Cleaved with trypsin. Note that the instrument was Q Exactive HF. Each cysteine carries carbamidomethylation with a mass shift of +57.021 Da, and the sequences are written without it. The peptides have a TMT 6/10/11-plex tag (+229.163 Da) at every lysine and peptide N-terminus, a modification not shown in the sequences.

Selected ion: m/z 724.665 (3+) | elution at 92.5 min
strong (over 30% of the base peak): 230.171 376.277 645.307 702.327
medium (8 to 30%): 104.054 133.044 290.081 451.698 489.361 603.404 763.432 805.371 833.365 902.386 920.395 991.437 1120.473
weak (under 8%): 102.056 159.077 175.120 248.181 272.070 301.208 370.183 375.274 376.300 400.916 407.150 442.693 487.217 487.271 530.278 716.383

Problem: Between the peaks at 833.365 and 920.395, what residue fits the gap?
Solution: Difference 87.030, in line with serine (S) (residue mass 87.032).

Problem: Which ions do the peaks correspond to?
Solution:
376.28: y1
489.36: y2
603.40: y3
763.43: y4
530.28: b4
645.31: b5
702.33: b6
833.37: b7
920.40: b8
991.44: b9
1120.47: b10
902.39: b8-H2O
805.37: a7
159.08: int(SA)
272.07: int(EC-H2O)
290.08: int(EC)
102.06: imm E
104.05: imm M
133.04: imm C(cam)
230.17: cleaved tag

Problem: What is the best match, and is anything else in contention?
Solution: DGGADGMSAECECNIK - 0.99

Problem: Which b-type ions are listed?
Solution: b4, b5, b6, b7, b8, b9 and b10.

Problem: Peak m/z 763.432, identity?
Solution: The peak at m/z 763.432 is y4: the last 4 residues (CNIK), charge 1+.

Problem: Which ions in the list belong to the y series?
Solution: y1, y2, y3 and y4.